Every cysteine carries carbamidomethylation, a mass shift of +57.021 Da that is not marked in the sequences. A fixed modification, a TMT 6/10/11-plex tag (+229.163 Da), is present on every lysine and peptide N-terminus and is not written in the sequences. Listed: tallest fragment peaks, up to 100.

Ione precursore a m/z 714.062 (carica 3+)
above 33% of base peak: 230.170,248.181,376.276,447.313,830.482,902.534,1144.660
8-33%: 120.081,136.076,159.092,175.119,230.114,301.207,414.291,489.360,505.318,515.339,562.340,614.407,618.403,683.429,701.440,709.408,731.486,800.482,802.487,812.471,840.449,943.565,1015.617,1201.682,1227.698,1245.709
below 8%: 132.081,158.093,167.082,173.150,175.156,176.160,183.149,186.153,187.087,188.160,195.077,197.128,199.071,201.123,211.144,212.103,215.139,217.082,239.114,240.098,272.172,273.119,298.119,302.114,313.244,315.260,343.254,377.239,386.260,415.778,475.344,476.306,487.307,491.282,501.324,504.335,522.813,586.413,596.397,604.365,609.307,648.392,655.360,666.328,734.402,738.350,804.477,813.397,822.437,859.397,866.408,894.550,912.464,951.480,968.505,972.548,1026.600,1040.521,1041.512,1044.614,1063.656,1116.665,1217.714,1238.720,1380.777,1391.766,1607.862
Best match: ALTVSELTQQMFDAK
P(correct): 0.99
Calculated monoisotopic mass: 2139.1651 Da
Backbone bonds with an ion: 14 of 14
Precursor neutral mass: 2139.164 Da
Assignments:
376.276  y1
447.313  y2
562.340  y3
709.408  y4
840.449  y5
968.505  y6
301.207  b1
414.291  b2
515.339  b3
614.407  b4
701.440  b5
830.482  b6
943.565  b7
1044.614  b8
822.437  y5-H2O
951.480  y6-NH3
596.397  b4-H2O
683.429  b5-H2O
812.471  b6-H2O
1026.600  b8-H2O
586.413  a4
802.487  a6
120.081  F immonium
230.170  cleaved tag

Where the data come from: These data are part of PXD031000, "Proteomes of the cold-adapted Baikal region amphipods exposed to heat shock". Experimental condition: organism: Eulimnogammarus verrucosus; material: whole body; mixed conditions: heat shock (24.6 °C, 24 h), control 6 °C before and after exposition, pooled reference. enzyme=trypsin. Measurements were performed with Q Exactive as the instrument. Multiply charged fragments may be listed at their singly charged m/z, since the data were charge-deconvoluted.